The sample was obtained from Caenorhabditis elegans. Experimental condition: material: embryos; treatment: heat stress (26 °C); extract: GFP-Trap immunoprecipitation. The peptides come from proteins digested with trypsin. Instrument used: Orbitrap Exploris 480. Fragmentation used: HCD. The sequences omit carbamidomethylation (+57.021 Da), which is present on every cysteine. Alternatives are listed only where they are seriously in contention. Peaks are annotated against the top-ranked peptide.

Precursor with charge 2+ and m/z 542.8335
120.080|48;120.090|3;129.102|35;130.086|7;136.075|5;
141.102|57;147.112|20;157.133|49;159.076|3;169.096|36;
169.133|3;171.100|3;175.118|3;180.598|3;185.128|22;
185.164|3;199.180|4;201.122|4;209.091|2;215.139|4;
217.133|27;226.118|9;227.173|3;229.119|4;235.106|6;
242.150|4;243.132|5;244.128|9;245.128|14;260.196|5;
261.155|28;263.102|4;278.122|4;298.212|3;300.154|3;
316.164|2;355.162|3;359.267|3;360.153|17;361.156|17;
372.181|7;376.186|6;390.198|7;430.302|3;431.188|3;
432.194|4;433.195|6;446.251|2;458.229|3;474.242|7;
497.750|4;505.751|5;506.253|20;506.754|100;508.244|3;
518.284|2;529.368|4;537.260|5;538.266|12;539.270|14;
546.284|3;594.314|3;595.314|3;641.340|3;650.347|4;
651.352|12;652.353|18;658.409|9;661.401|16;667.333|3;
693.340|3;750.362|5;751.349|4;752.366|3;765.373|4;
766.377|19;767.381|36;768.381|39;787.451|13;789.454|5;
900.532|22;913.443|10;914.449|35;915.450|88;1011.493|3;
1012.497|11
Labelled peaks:
y1-18: 129.102
y1-17: 130.086
y1: 147.112
a2: 157.133
b2: 185.128
y2: 260.196
b3: 298.212
y3: 359.267
y4: 430.302
y5: 529.368
y6: 658.409
y7: 787.451
y8: 900.532
ID: AILEEVAVLK
P(correct): 0.90
Mods: none
Formula: C50H89N11O15
Error: -1.4 ppm
Intensity explained: 18%
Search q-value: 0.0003
Protein match: Hypoxia up-regulated protein 1 (CELE_T14G8.3, Q22515)
Position in protein: 701-710
Species: Caenorhabditis elegans
Neutral mass: 1083.652 Da
Order not fixed by the main ion series: A1-I2